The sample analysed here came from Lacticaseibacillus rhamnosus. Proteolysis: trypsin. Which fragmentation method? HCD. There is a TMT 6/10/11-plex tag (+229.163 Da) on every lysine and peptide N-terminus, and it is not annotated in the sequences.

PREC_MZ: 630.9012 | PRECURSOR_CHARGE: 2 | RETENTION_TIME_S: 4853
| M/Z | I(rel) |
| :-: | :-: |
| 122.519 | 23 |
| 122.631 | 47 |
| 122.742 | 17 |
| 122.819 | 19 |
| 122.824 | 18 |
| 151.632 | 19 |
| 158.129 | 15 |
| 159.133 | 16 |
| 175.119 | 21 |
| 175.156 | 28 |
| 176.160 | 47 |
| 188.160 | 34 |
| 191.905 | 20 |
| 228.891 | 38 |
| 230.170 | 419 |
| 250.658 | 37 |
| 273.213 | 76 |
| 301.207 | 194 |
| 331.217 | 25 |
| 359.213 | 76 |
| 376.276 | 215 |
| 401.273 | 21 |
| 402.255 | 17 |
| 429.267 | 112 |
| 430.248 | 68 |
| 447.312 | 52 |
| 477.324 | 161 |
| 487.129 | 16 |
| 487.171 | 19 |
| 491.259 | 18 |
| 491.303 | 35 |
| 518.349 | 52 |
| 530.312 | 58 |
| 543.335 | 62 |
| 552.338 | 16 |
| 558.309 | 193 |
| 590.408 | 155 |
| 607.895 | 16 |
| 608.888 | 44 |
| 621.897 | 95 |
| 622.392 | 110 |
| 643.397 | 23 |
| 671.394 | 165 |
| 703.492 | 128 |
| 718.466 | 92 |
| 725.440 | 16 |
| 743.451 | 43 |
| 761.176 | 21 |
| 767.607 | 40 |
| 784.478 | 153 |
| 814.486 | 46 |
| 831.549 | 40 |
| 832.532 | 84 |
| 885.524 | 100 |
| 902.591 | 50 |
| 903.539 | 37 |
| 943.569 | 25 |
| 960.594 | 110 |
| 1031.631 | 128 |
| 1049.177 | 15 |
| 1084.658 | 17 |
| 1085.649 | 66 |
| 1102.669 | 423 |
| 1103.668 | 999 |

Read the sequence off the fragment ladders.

The precursor, m/z 630.9012 with charge state 2+, has neutral mass 1259.788 Da.

Take water plus a proton (19.018) as the start and read the y series from the C-terminus:
y1 376.276: +357.258 = K(+229.16)
y2 477.324: +101.048 = T
y3 590.408: +113.084 = L/I
y4 703.492: +113.084 = L/I
y5 832.532: +129.040 = E
y6 960.594: +128.062 = Q
What is left from the last y ion to MH+: 300.20 = A with the terminal +229.16

b ladder as read from the N-terminus, with a proton (1.007) as the base:
b1 301.207: +300.200 = A with the terminal +229.16
b2 429.267: +128.060 = Q
b3 558.309: +129.042 = E
b4 671.394: +113.085 = L/I
b5 784.478: +113.084 = L/I
b6 885.524: +101.046 = T
From the final b ion to the full peptide (MH+, water subtracted): 357.26 = K(+229.16)

AQELLTK, calculated mass 1259.785 Da, is the peptide that was matched. These steps cannot tell L from I.

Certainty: almost certain
Peak annotations:
* 230.170 = cleaved tag
* 273.213 = a1
* 301.207 = b1
* 376.276 = y1
* 401.273 = a2
* 429.267 = b2
* 477.324 = y2
* 530.312 = a3
* 558.309 = b3
* 590.408 = y3
* 621.897 = precursor-H2O^2+
* 622.392 = precursor-NH3^2+
* 643.397 = a4
* 671.394 = b4
* 703.492 = y4
* 784.478 = b5
* 832.532 = y5
* 885.524 = b6
* 943.569 = y6-NH3
* 960.594 = y6